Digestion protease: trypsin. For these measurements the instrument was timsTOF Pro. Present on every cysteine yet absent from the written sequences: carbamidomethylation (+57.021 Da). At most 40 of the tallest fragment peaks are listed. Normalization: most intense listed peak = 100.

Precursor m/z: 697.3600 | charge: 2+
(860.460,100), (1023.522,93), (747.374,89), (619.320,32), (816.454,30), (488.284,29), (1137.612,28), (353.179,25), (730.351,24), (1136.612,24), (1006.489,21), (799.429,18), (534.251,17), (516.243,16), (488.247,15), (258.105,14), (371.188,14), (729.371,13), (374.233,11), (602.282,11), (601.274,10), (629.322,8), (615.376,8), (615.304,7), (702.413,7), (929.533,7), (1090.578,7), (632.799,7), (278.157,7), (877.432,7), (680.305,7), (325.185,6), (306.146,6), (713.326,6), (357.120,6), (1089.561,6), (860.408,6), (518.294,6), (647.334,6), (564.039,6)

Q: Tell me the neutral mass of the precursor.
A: 1392.705 Da, where the mass equals 2 times (m/z − 1.00728).

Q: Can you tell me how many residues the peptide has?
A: 11 amino acid residues.

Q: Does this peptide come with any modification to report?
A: No, nothing to report.

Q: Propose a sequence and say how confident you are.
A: {"EQLYLQMNNLK": "99%"}

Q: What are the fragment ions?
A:
* 860.460 = y7
* 1023.522 = y8
* 747.374 = y6
* 619.320 = y5
* 488.284 = y4
* 1137.612 = y9 13C
* 353.179 = b3-H2O
* 730.351 = y6-NH3
* 1136.612 = y9
* 1006.489 = y8-NH3
* 534.251 = b4
* 516.243 = b4-H2O
* 258.105 = b2
* 371.188 = b3
* 374.233 = y3
* 602.282 = y5-NH3
* 629.322 = b5-H2O
* 518.294 = internal QLYL
* 647.334 = b5
Apparently also in the isolation window: SFACINSLNLQK/2 at m/z 697.86, with y5 615.376, y6 702.413, y7 816.454, y8 929.533, y9 1089.561